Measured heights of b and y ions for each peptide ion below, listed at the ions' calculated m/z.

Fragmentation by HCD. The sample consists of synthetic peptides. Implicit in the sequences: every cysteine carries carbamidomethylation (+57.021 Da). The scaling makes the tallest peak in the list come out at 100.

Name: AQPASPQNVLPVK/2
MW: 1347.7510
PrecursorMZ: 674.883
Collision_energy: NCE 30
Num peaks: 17
147.113 15 y1
200.103 56 b2
246.181 1 y2
297.156 3 b3
343.234 33 y3
368.193 2 b4
447.774 9 y8++
455.225 1 b5
456.318 9 y4
491.290 10 y9++
555.386 3 y5
575.335 100 y11++
669.429 3 y6
894.541 36 y8
981.573 27 y9
1052.610 9 y10
1149.663 67 y11

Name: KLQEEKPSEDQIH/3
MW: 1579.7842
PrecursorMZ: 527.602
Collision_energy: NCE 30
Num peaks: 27
156.077 100 y1
242.186 10 b2
269.161 7 y2
370.245 7 b3
378.716 1 b6++
397.219 5 y3
413.190 71 y7++
427.243 5 b7++
470.759 2 b8++
477.238 5 y8++
499.287 7 b4
535.280 2 b9++
541.759 7 y9++
592.793 8 b10++
606.281 6 y10++
628.330 11 b5
641.289 4 y5
656.823 9 b11++
670.310 24 y11++
713.365 11 b12++
726.852 26 y12++
728.321 9 y6
756.425 14 b6
825.374 21 y7
953.469 1 y8
1069.552 1 b9
1082.511 1 y9

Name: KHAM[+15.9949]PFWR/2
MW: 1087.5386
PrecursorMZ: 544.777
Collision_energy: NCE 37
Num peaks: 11
175.119 44 y1
266.161 24 b2
337.198 8 b3
361.198 6 y2
480.729 66 y7++
484.234 2 b4
508.267 3 y3
605.319 100 y4
752.355 29 y5
823.392 64 y6
960.451 10 y7

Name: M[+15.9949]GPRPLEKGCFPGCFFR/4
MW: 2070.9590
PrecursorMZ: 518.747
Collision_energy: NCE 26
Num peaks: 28
175.119 18 y1
205.064 10 b2
229.613 3 b4++
235.132 11 y3++
315.147 19 y4++
322.187 32 y2
392.184 100 y6++
430.542 5 b11+++
458.218 11 b4
462.893 6 b12+++
469.256 74 y3
481.901 10 b13+++
535.244 3 b14+++
571.776 20 b10++
590.957 9 y14+++
623.308 43 y15+++
629.286 71 y4
642.315 47 y16+++
645.310 78 b11++
668.355 22 b6
686.308 95 y5
693.836 9 b12++
722.347 39 b13++
759.355 4 y12++
783.361 82 y6
797.397 13 b7
802.363 12 b14++
807.881 4 y13++

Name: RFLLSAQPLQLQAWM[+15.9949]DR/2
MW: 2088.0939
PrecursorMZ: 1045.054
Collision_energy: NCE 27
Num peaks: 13
175.119 100 y1
417.261 5 b3
617.377 5 b5
688.414 9 b6
816.473 22 b7
1154.668 5 b10
1273.636 5 y10
1395.811 10 b12
1466.848 10 b13
1559.763 5 y13
1652.927 5 b14
1914.990 21 b16
1933.000 6 y16

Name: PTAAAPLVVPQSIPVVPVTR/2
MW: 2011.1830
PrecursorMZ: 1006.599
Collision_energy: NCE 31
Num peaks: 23
175.119 4 y1
199.108 4 b2
270.145 12 b3
341.182 26 b4
412.219 30 b5
472.288 15 y4
509.272 4 b6
571.356 2 y5
596.856 3 y11++
622.356 9 b7
721.424 18 b8
767.477 22 y7
800.993 5 y15++
820.493 15 b9
880.561 2 y8
967.594 3 y9
1095.652 2 y10
1192.705 100 y11
1291.773 30 y12
1390.842 11 y13
1503.926 3 y14
1600.979 49 y15
1672.016 5 y16

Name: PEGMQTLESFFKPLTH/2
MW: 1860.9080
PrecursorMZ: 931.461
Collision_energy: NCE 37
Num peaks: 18
156.077 81 y1
227.103 38 b2
257.124 60 y2
284.124 100 b3
370.208 9 y3
415.165 23 b4
467.261 97 y4
543.223 19 b5
595.356 21 y5
644.271 6 b6
742.425 10 y6
757.355 3 b7
886.398 3 b8
973.430 3 b9
976.525 12 y8
1105.568 9 y9
1218.652 7 y10
1319.699 4 y11

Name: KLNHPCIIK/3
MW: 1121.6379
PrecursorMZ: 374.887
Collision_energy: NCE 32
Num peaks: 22
147.113 100 y1
242.186 11 b2
247.148 4 b4++
260.197 46 y2
295.674 10 b5++
315.686 74 y5++
356.229 12 b3
373.281 22 y3
375.689 36 b6++
384.215 21 y6++
432.231 6 b7++
441.237 11 y7++
488.773 1 b8++
493.288 39 b4
497.779 8 y8++
533.312 45 y4
590.341 3 b5
630.364 71 y5
750.372 8 b6
767.423 5 y6
863.456 4 b7
881.466 2 y7

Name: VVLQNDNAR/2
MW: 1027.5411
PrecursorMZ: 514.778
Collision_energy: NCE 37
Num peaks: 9
175.119 52 y1
199.144 53 b2
246.156 12 y2
360.199 26 y3
475.226 14 y4
589.269 60 y5
717.327 49 y6
830.411 100 y7
929.480 14 y8

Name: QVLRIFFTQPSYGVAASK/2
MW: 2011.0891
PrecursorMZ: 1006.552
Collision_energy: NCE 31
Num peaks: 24
147.113 14 y1
228.134 7 b2
234.145 42 y2
305.182 25 y3
376.219 53 y4
475.287 6 y5
497.319 6 b4
532.309 30 y6
567.327 12 b9++
610.404 4 b5
695.372 14 y7
757.472 16 b6
769.412 20 b13++
818.946 7 b14++
879.457 58 y9
904.540 21 b7
1005.588 24 b8
1108.563 7 y11
1133.647 100 b9
1317.731 15 b11
1402.700 5 y13
1480.795 7 b12
1537.816 6 b13
1636.885 10 b14